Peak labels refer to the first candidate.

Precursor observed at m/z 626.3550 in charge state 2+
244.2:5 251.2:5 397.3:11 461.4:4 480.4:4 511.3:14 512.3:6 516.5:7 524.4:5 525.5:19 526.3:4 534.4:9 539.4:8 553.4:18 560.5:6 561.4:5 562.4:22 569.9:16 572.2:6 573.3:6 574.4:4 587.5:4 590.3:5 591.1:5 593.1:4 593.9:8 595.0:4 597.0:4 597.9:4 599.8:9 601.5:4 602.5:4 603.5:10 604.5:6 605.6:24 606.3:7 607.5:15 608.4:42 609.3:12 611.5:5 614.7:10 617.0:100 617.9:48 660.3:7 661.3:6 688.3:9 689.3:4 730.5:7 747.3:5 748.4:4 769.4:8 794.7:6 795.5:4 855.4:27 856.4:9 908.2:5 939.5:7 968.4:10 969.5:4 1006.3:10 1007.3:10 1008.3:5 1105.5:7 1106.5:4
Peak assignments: 397.3 -> y3; 769.4 -> y6; 939.5 -> y8; 534.4 -> y9^2; 569.9 -> y10^2; 611.5 -> b6; 855.4 -> b8; 968.4 -> b9; 1105.5 -> b10; 553.4 -> b10^2; 617.0 -> parent-18^2; 856.4 -> b8+i; 969.5 -> b9+i; 1106.5 -> b10+i
Candidates:
- IAQGLKEDLHK - firm, 99%
Bonds covered: 8 of 10
Precursor neutral mass: 1250.695 Da
Order not fixed by the main ion series: G4-L5, E7-D8

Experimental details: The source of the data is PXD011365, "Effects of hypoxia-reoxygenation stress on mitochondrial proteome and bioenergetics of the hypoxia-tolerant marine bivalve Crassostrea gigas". Sample species: Magallana gigas. The sample: material: gill mitochondria; extract: phosphoprotein-enriched mitochondrial proteins. The proteins had been digested by trypsin. Fragment tolerance: 0.5 m/z.